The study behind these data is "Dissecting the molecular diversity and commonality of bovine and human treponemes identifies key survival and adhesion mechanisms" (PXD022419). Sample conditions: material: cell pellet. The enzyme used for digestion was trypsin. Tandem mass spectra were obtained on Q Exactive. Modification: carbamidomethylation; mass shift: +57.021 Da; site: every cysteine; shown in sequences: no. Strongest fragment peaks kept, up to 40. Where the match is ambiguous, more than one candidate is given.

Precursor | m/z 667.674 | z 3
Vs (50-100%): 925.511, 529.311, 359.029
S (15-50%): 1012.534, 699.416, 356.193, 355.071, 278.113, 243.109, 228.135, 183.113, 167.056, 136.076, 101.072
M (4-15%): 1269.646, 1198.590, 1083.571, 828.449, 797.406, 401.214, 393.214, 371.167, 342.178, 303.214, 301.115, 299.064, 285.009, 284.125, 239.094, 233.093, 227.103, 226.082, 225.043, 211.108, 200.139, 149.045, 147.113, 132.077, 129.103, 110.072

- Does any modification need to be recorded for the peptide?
  Nope.

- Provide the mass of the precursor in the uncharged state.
  M = (m/z − 1.00728) × 3 = 2000.000 Da.

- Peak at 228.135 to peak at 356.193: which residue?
  It works out to 128.058, which fits glutamine (Q) (residue mass 128.059).

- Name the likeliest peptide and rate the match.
  INQVYNADASPEGLPERK (prob. 99%)

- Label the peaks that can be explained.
  101.072 imm(Q), 129.103 y1-H2O, 136.076 imm(Y), 147.113 y1, 200.139 a2, 211.108 b2-NH3, 227.103 int. PE, 228.135 b2, 243.109 int. NQ, 278.113 int. YN, 284.125 int. PEG, 301.115 int. NAD, 303.214 y2, 342.178 int. NQV, 356.193 b3, 529.311 y4, 699.416 y6, 925.511 y8, 1012.534 y9, 1083.571 y10, 1269.646 y12